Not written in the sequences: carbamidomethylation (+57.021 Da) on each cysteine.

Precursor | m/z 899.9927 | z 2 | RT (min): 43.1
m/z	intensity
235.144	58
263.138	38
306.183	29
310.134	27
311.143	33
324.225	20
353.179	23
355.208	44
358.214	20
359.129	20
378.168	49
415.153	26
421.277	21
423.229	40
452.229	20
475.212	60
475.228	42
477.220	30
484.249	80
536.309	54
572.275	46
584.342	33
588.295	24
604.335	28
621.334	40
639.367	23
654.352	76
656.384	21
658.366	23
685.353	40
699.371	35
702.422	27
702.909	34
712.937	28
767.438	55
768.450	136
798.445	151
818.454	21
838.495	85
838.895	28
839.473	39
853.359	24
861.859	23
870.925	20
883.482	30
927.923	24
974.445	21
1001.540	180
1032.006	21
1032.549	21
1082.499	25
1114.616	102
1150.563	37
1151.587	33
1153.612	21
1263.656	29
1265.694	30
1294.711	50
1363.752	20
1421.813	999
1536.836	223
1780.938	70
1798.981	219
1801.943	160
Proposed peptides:
  YVDPPLLYAIAVEHAK (confidence 98%)
Formula: C86H131N19O23
Monoisotopic mass: 1797.9665 Da
Backbone bonds with an ion: 12 of 15
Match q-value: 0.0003
Source protein: Patatin family phospholipase domain protein (CCNA_02996, A0A0H3CAH3)
Protein positions: 165-180
Taxon: Caulobacter vibrioides
Stretches of unproven order: A11-V12, H14-K16
Ion assignments: a2 235.144; b2 263.138; int PLL 324.225; y3 355.208; b3 378.168; int PPLL 421.277; b4 475.212; y4 484.249; b5 572.275; int PPLLY 584.342; y6 654.352; b6 685.353; y13-NH3(2+) 702.909; y7 767.438; b7 798.445; y15(2+) 818.454; y8 838.495; y9 1001.540; b9 1032.549; y10 1114.616; y13 1421.813; y14 1536.836; parent 1798.981

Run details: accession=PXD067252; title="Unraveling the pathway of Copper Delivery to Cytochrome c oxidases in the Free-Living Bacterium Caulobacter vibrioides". Species: Caulobacter vibrioides NA1000. Recorded for this sample: strain: NA1000; material: whole cells. Digestion was done with trypsin. Tandem mass spectra were obtained on timsTOF Pro.